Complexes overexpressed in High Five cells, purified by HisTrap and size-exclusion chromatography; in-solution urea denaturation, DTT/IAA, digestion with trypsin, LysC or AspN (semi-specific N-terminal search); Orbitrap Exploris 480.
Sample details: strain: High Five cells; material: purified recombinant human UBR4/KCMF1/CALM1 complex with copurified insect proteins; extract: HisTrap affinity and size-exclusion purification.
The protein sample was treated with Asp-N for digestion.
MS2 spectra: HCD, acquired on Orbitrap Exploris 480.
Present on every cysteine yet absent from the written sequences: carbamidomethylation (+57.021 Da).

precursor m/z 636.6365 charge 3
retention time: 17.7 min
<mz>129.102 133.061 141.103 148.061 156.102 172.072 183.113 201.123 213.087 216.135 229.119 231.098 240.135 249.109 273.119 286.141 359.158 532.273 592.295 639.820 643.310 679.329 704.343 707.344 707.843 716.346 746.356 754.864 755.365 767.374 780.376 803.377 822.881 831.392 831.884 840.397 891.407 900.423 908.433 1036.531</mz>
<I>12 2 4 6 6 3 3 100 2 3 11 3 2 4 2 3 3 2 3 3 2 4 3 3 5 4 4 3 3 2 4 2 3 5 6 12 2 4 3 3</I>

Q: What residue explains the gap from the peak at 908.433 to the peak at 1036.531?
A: Difference 128.098, in line with lysine (K) (residue mass 128.095).

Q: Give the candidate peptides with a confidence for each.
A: DIGNTENQKQTSSKQTE
Certainty: 0.99

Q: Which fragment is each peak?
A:
148.061  y1
172.072  GN internal
201.123  a2
216.135  SK internal
229.119  b2
231.098  y2-H2O
249.109  y2
273.119  GNT internal
286.141  b3
359.158  y3-H2O
592.295  y5
639.820  y11²⁺
679.329  y6
704.343  y12²⁺
746.356  y13-NH3²⁺
754.864  y13²⁺
755.365  y13²⁺+i
780.376  y7
803.377  y14-NH3²⁺
831.392  y15-H2O²⁺
831.884  y15-NH3²⁺
840.397  y15²⁺
891.407  y8-NH3
908.433  y8
1036.531  y9

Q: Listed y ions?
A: y1, y2, y5, y6, y7, y8, y9, y11, y12, y13 and y15.